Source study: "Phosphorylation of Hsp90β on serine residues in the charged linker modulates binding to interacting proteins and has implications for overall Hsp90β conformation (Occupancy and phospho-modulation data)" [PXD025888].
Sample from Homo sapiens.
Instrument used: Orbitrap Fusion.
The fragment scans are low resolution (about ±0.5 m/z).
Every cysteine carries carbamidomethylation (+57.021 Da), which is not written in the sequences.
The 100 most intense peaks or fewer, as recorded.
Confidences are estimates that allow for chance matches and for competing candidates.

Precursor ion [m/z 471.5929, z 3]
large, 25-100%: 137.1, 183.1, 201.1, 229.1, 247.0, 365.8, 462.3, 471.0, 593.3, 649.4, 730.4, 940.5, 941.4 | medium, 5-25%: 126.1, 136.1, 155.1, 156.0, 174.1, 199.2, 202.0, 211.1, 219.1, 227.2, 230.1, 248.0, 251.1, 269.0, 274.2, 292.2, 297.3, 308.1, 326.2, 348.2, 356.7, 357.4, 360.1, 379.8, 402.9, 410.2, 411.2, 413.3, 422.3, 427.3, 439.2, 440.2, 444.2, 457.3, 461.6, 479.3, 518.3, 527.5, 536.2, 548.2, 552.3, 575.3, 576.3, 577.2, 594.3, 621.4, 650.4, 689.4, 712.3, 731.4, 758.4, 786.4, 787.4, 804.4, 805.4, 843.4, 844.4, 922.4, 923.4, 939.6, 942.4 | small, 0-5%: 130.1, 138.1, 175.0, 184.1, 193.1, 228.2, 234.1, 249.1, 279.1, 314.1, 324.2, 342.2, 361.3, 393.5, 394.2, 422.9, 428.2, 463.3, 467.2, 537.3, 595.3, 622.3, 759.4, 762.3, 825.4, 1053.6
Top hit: MDLLPLHMGLHK(+8.01), probability 99%
Calculated mass: 1411.7559 Da
Explained intensity: 36%
Protein match: Protein-glutamine gamma-glutamyltransferase 2 (TGM2, P21980)
Protein positions: 652-663
Taxon: Homo sapiens
What each peak is: 940.5 [y8], 730.4 [y6], 365.8 [y6++], 247.0 [b2], 593.3 [y5], 137.1 [y1-H2O], 462.3 [y4], 941.4 [y8 M+1], 219.1 [a2], 292.2 [y2], 155.1 [y1], 843.4 [y7], 731.4 [y6 M+1], 360.1 [b3], 527.5 [y9++], 411.2 [b7++], 422.3 [y7++], 576.3 [y5-NH3], 444.2 [y4-H2O], 844.4 [y7 M+1], 577.2 [y5-NH3 M+1], 463.3 [y4 M+1], 1053.6 [y9]